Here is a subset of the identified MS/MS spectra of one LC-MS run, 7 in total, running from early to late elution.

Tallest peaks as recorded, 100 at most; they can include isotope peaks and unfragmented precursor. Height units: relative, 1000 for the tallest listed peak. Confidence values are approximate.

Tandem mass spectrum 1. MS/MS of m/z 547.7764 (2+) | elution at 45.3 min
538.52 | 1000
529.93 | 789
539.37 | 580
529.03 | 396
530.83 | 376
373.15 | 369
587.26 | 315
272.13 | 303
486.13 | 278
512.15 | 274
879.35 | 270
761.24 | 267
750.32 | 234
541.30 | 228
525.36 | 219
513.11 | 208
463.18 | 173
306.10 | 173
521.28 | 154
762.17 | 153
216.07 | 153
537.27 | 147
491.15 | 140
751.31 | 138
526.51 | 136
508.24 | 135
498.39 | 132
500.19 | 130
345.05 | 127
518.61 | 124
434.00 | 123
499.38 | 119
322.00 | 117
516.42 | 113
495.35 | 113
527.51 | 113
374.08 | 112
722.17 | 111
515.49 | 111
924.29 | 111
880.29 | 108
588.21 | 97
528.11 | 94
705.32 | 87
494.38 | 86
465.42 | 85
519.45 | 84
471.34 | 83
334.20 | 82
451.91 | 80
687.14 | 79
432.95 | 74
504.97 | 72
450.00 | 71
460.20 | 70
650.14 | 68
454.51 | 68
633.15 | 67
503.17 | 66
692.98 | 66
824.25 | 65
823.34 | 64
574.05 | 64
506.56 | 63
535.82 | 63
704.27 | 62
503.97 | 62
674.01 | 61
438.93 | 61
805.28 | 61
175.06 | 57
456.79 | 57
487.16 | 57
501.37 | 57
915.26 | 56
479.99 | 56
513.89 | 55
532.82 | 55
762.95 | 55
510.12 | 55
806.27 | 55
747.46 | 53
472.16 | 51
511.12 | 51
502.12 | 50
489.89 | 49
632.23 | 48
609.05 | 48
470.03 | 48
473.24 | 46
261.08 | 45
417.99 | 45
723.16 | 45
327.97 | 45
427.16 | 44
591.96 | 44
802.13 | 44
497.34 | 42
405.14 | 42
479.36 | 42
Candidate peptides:
* TNEYTLTPR (0.99)
Error: -2.0 ppm
Assignments: 175.06 y1, 216.07 b2, 272.13 y2, 327.97 b3-NH3, 345.05 b3, 373.15 y3, 374.08 y3+i, 486.13 y4, 487.16 y4+i, 491.15 b4-NH3, 508.24 b4, 538.52 precursor-H2O²⁺, 587.26 y5, 588.21 y5+i, 704.27 b6-H2O, 705.32 b6-NH3, 722.17 b6, 723.16 b6+i, 750.32 y6, 751.31 y6+i, 805.28 b7-H2O, 823.34 b7, 879.35 y7, 880.29 y7+i

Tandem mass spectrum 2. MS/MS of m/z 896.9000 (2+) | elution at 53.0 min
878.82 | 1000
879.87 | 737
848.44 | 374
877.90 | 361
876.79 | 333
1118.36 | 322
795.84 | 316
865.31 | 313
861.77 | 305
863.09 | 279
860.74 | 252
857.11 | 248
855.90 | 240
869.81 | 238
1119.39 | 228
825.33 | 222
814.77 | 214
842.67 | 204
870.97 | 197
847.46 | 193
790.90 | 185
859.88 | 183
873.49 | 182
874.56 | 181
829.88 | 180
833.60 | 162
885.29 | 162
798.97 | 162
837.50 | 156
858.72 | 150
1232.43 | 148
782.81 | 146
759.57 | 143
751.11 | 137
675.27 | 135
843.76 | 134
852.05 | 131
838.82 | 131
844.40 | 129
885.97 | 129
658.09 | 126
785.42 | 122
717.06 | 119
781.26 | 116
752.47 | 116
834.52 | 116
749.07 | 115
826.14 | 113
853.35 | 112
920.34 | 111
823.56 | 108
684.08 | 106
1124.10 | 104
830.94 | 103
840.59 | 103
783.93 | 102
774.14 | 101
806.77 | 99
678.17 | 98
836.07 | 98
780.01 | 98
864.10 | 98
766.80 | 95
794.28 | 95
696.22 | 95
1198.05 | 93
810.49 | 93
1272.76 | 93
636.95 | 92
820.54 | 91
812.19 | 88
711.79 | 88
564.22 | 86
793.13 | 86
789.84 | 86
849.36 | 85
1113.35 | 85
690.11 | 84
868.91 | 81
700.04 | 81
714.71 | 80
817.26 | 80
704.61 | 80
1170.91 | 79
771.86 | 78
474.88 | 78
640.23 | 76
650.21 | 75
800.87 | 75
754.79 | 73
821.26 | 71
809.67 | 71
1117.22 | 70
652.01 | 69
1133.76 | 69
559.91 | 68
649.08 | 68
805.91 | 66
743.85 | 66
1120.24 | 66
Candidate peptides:
* TC(+57.02)LDANPTELNQTC(+57.02)R (0.90)
Error: -1.4 ppm
Assignments: 559.91 y9²⁺, 564.22 y4, 658.09 b6-NH3, 675.27 b6, 678.17 y5, 920.34 y7, 1118.36 y9, 1119.39 y9+i, 1232.43 y10

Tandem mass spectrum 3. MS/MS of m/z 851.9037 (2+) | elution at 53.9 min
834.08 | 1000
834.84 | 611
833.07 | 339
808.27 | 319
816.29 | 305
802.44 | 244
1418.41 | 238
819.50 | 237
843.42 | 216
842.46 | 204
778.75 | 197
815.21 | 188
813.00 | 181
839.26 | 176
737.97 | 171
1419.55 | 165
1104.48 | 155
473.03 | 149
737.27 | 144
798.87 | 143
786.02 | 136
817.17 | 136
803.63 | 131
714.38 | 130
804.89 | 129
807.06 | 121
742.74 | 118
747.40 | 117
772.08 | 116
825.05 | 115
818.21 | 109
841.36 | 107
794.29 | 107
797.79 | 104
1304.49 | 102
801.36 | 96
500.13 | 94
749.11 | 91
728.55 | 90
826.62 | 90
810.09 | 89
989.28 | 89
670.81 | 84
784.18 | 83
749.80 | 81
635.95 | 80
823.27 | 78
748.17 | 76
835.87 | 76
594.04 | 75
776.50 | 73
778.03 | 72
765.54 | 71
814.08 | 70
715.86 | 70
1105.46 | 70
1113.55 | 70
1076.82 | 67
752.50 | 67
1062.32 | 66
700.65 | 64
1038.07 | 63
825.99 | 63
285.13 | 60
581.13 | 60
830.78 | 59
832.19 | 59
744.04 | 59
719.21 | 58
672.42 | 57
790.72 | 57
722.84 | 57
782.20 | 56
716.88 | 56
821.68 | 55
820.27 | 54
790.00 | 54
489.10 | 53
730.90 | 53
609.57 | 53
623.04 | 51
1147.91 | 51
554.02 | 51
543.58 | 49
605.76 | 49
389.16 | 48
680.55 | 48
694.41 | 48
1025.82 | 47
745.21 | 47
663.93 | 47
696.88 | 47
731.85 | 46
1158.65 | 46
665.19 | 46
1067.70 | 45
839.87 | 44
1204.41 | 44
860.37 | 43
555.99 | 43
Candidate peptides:
* FHNTVDEINEDTLR (0.90)
Error: -1.7 ppm
Assignments: 285.13 b2, 389.16 y3, 500.13 b4, 714.38 b6, 747.40 y6, 842.46 y7-H2O, 860.37 y7, 989.28 y8, 1104.48 y9, 1105.46 y9+i, 1304.49 y11

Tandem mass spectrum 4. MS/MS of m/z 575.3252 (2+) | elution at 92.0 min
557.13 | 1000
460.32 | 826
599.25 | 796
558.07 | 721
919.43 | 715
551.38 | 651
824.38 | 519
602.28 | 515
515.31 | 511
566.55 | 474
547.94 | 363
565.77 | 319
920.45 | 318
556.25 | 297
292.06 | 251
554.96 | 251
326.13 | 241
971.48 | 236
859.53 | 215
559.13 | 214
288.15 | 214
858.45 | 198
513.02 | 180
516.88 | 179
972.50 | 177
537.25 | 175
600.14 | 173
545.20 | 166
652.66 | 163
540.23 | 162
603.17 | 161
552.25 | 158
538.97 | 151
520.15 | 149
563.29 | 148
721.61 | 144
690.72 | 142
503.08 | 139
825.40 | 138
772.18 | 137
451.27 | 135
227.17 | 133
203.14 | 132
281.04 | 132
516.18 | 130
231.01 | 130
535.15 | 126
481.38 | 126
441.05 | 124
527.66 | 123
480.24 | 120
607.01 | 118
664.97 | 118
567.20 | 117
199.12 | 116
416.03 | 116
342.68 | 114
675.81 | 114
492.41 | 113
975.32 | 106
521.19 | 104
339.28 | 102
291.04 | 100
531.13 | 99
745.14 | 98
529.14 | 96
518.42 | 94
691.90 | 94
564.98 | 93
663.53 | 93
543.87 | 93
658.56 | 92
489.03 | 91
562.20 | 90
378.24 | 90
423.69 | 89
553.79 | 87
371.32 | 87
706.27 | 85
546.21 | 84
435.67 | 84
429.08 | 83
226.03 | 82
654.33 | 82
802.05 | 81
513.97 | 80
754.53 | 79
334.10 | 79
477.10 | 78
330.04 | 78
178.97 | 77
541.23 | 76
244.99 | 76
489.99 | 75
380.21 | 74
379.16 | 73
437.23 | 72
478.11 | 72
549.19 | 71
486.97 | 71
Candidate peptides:
* VMFGLSNILR (0.99)
Error: -1.5 ppm
Assignments: 203.14 a2, 231.01 b2, 288.15 y2, 460.32 y8²⁺, 515.31 y4, 516.18 y4+i, 566.55 precursor-H2O²⁺, 602.28 y5, 603.17 y5+i, 754.53 y7-H2O, 919.43 y8, 920.45 y8+i

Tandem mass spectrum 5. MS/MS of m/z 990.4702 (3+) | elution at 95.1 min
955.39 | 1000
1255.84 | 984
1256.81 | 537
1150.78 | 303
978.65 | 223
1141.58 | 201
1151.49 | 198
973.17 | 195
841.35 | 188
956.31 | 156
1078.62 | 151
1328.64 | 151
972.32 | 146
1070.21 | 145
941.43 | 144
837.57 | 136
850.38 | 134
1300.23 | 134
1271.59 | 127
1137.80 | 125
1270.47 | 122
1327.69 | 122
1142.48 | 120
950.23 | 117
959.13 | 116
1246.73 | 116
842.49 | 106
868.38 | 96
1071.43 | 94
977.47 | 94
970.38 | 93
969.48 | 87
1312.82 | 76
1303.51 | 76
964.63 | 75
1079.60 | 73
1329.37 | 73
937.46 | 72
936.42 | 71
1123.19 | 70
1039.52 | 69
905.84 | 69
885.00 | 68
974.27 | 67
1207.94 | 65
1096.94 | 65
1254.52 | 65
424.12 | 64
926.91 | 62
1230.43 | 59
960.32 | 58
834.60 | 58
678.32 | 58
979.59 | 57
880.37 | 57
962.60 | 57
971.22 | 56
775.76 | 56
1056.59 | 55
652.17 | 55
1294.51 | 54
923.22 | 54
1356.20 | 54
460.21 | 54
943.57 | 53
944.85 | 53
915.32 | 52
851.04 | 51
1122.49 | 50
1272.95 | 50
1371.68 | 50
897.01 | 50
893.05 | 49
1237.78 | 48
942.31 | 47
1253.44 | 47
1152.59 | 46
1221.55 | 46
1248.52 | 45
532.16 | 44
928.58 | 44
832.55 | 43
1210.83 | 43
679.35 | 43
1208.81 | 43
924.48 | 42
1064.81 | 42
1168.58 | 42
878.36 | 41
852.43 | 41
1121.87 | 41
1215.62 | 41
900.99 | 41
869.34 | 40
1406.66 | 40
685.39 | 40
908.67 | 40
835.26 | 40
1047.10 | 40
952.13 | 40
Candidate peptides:
* EGEGSPLGSYPC(+57.02)HNTLEATQYFALSLK (0.99)
Error: -0.8 ppm
Assignments: 652.17 b7-H2O, 678.32 y6, 837.57 y22³⁺, 841.35 y7, 842.49 y7+i, 850.38 b16²⁺, 868.38 y15²⁺, 941.43 b18-H2O²⁺ or y26-H2O³⁺, 950.23 b18²⁺, 959.13 b10-H2O, 960.32 b10-H2O+i, 969.48 y8, 977.47 b10, 1070.21 y9 or y18-NH3²⁺, 1078.62 y18²⁺, 1141.58 y10, 1142.48 y10+i, 1150.78 y20²⁺, 1255.84 y22²⁺ or b23²⁺, 1270.47 y11, 1327.69 y24²⁺

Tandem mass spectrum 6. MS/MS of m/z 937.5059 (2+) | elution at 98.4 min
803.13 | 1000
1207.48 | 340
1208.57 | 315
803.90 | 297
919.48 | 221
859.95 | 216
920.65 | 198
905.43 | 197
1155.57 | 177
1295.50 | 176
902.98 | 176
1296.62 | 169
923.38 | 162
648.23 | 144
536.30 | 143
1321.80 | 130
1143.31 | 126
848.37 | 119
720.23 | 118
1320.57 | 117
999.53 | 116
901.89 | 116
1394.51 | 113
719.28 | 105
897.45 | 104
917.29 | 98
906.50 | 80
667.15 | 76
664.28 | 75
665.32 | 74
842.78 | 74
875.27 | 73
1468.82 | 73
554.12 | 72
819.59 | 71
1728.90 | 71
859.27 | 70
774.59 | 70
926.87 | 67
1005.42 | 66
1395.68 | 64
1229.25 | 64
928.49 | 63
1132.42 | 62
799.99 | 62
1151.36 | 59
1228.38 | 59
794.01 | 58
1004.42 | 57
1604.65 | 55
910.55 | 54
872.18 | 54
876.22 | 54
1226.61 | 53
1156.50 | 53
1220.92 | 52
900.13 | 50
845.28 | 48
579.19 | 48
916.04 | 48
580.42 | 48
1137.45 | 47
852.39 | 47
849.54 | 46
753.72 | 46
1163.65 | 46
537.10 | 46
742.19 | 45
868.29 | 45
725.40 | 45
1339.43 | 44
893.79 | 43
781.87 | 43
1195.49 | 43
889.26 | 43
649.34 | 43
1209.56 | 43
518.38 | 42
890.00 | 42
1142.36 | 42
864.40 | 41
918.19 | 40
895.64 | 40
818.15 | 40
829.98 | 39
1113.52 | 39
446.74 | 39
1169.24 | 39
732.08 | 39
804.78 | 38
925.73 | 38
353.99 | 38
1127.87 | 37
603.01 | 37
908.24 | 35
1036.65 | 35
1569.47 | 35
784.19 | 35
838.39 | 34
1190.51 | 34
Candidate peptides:
* GVLPIVYQEGVASDWLK (0.99)
Error: -0.7 ppm
Assignments: 648.23 y5, 649.34 y5+i, 719.28 y6, 803.13 y14²⁺, 852.39 b8-H2O, 859.95 y15²⁺, 928.49 precursor-H2O²⁺, 999.53 b9, 1004.42 y9, 1132.42 y10, 1137.45 b11-H2O, 1155.57 b11, 1156.50 b11+i, 1226.61 b12, 1295.50 y11, 1394.51 y12, 1395.68 y12+i

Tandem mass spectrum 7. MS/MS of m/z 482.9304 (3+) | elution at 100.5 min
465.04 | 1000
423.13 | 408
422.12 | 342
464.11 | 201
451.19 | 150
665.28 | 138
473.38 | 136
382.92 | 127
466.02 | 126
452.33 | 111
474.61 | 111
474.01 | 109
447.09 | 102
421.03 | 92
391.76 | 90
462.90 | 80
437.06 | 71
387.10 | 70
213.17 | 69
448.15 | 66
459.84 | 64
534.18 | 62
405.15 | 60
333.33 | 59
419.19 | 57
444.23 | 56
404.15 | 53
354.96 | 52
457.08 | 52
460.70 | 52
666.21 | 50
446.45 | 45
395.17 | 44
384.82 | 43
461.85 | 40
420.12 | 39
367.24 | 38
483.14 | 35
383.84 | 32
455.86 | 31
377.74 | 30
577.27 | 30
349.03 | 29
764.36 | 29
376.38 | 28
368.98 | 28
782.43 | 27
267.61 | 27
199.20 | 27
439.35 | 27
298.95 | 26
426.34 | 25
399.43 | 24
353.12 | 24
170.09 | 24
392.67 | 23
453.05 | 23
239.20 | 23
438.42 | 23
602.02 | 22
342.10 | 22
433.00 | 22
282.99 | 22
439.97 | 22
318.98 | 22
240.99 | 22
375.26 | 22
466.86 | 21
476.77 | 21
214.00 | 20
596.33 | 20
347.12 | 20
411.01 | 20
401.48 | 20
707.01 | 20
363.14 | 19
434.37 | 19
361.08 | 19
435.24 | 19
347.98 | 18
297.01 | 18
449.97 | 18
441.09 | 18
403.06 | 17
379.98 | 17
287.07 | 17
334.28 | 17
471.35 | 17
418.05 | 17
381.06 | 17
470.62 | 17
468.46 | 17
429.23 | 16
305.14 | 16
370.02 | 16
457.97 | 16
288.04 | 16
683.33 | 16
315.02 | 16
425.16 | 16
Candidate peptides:
* LLQLQSVMDMIR (0.90)
Error: -2.8 ppm
Assignments: 382.92 y6²⁺ or b7-H2O²⁺, 391.76 b7²⁺, 419.19 y3, 451.19 b4-NH3, 534.18 y4, 596.33 b5, 665.28 y5, 666.21 y5+i, 782.43 b7

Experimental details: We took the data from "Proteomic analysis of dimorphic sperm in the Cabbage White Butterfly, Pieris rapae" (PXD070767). The sample was prepared from Pieris rapae rapae. Sperm from ejaculatory duct separated by panning in PBS with protease inhibitor, pelleted; tryptic peptides on 50 cm PepMap C18, 240 min gradient, Orbitrap Fusion Lumos DDA positive mode, CID MS2; label-free quantification in Proteome Discoverer 2.4. Conditions of this sample: health: wild-caught adult male. Digest: trypsin. Acquired on Orbitrap Fusion Lumos with CID. Fragments were measured at unit resolution, so match them within 0.5 m/z.